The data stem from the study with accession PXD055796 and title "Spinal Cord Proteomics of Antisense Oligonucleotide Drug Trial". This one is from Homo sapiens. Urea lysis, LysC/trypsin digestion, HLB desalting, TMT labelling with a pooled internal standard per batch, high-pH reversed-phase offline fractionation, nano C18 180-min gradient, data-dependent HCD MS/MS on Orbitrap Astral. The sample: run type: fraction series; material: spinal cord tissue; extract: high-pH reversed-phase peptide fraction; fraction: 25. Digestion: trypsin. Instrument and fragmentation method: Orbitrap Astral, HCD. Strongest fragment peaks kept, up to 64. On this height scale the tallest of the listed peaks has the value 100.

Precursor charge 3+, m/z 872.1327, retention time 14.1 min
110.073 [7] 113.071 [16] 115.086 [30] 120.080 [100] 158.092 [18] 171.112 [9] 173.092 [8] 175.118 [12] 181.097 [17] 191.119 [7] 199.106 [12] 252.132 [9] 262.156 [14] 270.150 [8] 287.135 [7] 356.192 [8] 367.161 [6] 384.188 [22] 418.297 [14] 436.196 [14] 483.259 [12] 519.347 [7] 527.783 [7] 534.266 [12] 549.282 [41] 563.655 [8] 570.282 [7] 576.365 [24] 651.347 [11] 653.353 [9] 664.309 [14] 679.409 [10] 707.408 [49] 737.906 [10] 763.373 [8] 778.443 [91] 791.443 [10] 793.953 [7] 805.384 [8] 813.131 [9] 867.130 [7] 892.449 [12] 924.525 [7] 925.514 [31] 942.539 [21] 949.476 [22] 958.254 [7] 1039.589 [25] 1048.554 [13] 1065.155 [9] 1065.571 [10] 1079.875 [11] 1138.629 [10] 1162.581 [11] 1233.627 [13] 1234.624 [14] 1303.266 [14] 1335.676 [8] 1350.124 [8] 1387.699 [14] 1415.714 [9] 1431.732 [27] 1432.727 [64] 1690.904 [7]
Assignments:
- imm F, 120.080
- b5, 778.443
- y13, 1432.727
- b4, 707.408
- y4, 549.282
- b6, 925.514
- b3, 576.365
- y8, 949.476
- y1-NH3, 158.092
- internal PT-H2O, 181.097
- y11, 1234.624
- y5, 664.309
- y3, 436.196
- b1, 418.297
- y9, 1048.554
- internal PT, 199.106
- y1, 175.118
- a4, 679.409
- internal PT-CO, 171.112
- internal TA, 173.092
- y6, 763.373
- y12, 1335.676
- b2, 519.347
Candidate: (tmtpro)-LTGMAFRVPTAN(deam)VSVVDLTC(cam)R via the M+2 peak, 70%; alternatively (tmtpro)-LTGMAFRVPTANVSVVDLTC(cam)R via the M+3 peak, 20%
Protein match: Glyceraldehyde-3-phosphate dehydrogenase (GAPDH, P04406); Location: 228-248